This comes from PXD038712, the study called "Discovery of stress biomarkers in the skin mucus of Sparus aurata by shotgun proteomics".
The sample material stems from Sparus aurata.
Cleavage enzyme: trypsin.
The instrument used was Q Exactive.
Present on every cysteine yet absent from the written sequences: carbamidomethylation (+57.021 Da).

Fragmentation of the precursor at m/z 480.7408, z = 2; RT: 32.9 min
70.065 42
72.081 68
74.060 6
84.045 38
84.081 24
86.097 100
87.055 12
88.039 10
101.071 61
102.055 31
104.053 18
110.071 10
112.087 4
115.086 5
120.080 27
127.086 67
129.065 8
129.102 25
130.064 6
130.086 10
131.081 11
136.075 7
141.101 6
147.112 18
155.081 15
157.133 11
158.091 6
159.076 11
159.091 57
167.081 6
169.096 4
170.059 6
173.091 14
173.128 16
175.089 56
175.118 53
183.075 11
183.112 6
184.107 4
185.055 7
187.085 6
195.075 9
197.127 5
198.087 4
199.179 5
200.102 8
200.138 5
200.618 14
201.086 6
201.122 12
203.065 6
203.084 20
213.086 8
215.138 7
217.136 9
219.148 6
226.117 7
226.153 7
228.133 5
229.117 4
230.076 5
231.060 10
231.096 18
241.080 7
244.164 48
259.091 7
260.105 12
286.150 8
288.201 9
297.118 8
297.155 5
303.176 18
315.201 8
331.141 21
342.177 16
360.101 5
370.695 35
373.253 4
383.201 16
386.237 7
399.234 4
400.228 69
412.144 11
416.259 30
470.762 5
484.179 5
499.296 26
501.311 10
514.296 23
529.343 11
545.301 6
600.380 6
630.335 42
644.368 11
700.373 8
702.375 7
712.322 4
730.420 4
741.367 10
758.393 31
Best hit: AMQMVPQR
Posterior probability: 0.99
Also possible: -
Precursor error: -1.1 ppm
Share of listed intensity explained: 37%
Bond coverage: 6 of 7
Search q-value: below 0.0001
Residues the ladder does not order: A1-M2
Assigned peaks:
y1 175.118
y2 303.176
y3 400.228
y4 499.296
y5 630.335
y6 758.393
b2 203.084
b3 331.141
y1-NH3 158.091
y2-NH3 286.150
y3-NH3 383.201
y6-NH3 741.367
a2 175.089
immonium P 70.065
immonium V 72.081
immonium Q-NH3 84.045
immonium Q 101.071
immonium M 104.053
immonium R-NH3 112.087